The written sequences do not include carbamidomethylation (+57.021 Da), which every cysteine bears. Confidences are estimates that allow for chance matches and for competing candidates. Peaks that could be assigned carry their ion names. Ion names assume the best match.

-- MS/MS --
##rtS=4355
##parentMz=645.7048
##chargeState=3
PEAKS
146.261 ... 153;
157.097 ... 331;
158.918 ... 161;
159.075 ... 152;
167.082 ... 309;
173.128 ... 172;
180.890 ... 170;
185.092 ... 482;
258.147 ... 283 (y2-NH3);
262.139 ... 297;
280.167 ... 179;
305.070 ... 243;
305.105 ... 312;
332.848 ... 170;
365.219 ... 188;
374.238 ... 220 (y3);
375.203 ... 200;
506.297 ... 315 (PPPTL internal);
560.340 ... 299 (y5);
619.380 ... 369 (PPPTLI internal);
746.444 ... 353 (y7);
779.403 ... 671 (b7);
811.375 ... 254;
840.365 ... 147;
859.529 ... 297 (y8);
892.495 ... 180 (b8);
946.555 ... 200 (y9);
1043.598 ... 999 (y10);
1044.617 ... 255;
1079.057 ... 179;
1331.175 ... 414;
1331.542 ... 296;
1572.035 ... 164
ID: WSPPPTLIPSLSVSVVQK
Est. probability: 90%
Modified residues: none
Chemical formula: C91H147N21O25
Theoretical neutral mass: 1934.0877 Da
Intensity explained: 44%
Cleavages seen: 7 of 17
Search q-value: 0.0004
Precursor neutral mass: 1934.093 Da
Order taken from the database: W1-L7, S12-V13, S14-V15, V16-K18

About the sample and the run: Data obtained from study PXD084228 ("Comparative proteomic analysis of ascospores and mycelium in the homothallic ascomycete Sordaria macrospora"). This one is from Sordaria macrospora. The sample: genotype: wild type; medium: SWG medium. Protease used: trypsin. Tandem mass spectra were obtained on Q Exactive HF by means of HCD fragmentation.